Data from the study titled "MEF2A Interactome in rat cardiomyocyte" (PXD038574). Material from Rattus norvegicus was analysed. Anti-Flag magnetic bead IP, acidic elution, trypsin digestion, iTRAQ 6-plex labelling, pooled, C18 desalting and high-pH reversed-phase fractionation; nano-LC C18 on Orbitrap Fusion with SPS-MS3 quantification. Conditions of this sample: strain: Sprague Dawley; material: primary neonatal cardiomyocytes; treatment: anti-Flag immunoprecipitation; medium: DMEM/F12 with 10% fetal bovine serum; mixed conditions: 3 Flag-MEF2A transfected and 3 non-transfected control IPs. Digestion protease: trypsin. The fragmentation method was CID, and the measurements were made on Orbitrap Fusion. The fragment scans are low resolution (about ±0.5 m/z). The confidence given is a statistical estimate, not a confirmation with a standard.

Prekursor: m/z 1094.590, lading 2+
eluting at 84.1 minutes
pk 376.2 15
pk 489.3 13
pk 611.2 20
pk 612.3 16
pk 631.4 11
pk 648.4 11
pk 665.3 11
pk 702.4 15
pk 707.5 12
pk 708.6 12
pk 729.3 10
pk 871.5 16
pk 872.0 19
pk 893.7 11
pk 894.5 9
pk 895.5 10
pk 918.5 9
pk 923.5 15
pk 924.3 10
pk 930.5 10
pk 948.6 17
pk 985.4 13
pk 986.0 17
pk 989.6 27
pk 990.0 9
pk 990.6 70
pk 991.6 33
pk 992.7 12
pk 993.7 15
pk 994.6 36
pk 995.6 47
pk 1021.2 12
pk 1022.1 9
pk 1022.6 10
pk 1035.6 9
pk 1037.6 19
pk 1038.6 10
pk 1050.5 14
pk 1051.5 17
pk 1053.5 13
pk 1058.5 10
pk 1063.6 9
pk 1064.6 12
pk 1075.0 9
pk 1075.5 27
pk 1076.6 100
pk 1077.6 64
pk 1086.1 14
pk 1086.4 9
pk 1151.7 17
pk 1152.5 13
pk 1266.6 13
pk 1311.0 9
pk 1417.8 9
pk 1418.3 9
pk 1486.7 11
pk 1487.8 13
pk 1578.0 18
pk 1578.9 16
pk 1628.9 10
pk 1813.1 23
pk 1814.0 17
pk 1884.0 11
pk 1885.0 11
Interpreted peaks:
- 923.5: y5
- 1151.7: y7
- 1266.6: y8
- 1486.7: y10
- 1628.9: y12
- 489.3: b2
- 631.4: b4
- 702.4: b5
- 1037.6: b8
- 1035.6: y6-NH3
- 376.2: y3 or b1
- 1813.1: b12 or y14
- 1038.6: b8 iso1
- 1152.5: y7 iso1
Proposed peptide: [iTRAQ8plex]-ALAAAGYDVEK[iTRAQ8plex]N[Deamidated]NSR - tentative, 45%; else [iTRAQ8plex]-ALAAAGYDVEK[iTRAQ8plex]NN[Deamidated]SR - tentative, 40%
Same sequence; the site is what is uncertain.
Precursor neutral mass: 2187.165 Da